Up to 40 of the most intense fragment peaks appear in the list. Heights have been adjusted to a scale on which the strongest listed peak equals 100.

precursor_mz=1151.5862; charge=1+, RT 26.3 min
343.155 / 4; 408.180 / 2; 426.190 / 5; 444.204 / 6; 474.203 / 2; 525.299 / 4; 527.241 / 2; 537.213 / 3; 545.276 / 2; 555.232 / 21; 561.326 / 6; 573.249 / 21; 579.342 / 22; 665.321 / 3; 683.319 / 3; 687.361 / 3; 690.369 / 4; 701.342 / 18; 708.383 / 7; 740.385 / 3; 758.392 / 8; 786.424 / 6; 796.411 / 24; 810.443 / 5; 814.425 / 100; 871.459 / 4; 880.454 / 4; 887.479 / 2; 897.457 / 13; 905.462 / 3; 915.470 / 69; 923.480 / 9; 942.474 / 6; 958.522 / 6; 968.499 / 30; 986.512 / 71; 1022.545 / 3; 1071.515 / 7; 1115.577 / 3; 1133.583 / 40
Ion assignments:
| m/z | ion |
|---|---|
| 814.43 | b7 |
| 986.51 | b9 |
| 915.47 | b8 |
| 1133.58 | precursor-H2O |
| 968.50 | b9-H2O |
| 796.41 | b7-H2O |
| 579.34 | y5 |
| 555.23 | b5-H2O |
| 573.25 | b5 |
| 701.34 | b6 |
| 897.46 | b8-H2O |
| 923.48 | y8 |
| 708.38 | y6 |
| 786.42 | a7 |
| 444.20 | b4 |
| 958.52 | a9 |
| 561.33 | y5-H2O |
| 690.37 | y6-H2O |
| 343.16 | b3 |
| 683.32 | b6-H2O |
| 1022.55 | y9 |
| 905.46 | y8-H2O |
| 887.48 | a8 |
Best match: EVNTEKLTAF (confident, 99%)
Modifications: none
Formula: C51H82N12O18
Calculated monoisotopic mass: 1150.5870 Da
Precursor mass error: -7.0 ppm
Share of listed intensity explained: 88%

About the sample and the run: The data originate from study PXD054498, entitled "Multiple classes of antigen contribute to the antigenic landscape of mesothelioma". The sample was obtained from Homo sapiens. No digest: the peptides were measured without adding a protease. The instrument used was Bruker Daltonics timsTOF series.